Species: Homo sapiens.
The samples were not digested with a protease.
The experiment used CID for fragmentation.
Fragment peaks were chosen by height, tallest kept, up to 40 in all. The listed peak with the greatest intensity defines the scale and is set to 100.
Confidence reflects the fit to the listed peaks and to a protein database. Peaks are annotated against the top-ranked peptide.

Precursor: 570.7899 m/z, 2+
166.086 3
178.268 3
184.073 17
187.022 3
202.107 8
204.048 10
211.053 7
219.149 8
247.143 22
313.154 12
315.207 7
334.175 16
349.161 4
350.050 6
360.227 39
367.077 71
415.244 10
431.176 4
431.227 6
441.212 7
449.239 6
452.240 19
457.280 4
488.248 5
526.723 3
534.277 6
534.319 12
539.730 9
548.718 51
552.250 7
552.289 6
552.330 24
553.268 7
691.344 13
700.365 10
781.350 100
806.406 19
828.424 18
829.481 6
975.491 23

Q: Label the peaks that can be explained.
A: 166.086 [y1]; 313.154 [y2]; 441.212 [y4]; 781.350 [y7]; 247.143 [b2]; 360.227 [b3]; 457.280 [b4]; 700.365 [b6]; 828.424 [b8]; 975.491 [b9]; 219.149 [a2]

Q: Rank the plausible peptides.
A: VFLPDQGAFF
Certainty: 99%

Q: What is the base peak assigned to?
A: The ion at m/z 781.350 is y7, corresponding to the last 7 residues (PDQGAFF), charge 1+.